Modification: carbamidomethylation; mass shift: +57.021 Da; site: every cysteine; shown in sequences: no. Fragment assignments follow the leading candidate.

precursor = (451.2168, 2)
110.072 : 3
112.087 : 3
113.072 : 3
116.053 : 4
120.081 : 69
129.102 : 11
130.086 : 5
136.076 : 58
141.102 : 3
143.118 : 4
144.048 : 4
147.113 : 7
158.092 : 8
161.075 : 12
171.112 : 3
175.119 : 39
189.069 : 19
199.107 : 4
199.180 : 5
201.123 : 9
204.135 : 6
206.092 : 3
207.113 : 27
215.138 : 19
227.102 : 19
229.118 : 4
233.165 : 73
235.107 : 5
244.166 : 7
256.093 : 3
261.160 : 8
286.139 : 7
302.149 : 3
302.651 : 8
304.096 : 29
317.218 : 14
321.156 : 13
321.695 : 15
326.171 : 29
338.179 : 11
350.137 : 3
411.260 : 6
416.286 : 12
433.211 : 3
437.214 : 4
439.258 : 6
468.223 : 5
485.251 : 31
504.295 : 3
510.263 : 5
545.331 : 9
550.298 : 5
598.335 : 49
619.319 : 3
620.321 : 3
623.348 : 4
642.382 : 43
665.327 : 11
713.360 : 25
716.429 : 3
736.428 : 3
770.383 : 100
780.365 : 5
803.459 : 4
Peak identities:
  112.09 immonium R-17
  120.08 immonium F
  136.08 immonium Y
  158.09 y_1-17
  161.08 a_2
  175.12 y_1
  189.07 b_2
  201.12 internal DL-28
  229.12 internal DL
  233.17 internal LF-28
  261.16 internal LF
  286.14 internal GDL
  304.10 b_3
  321.16 y_2-17
  338.18 y_2
  433.21 internal GDLF
  468.22 y_3-17
  485.25 y_3
  598.34 y_4
  713.36 y_5
  770.38 y_6
Proposed sequence: MGDLFYR (confident)
Mods: none
Formula: C41H60N10O11S
Calculated monoisotopic mass: 900.4164 Da
Precursor mass error: +3.0 ppm
Matched intensity: 62%
Observed mass: 900.419 Da
Order not shown by the fragments: none

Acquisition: The origin of the sample is Brachypodium distachyon. The sample: material: leaf; health: healthy; extract: co-immunoprecipitation eluate, in-gel trypsin digest. Enzyme used for proteolysis: trypsin. Peptides were fragmented with HCD and the spectra were recorded on Q Exactive HF.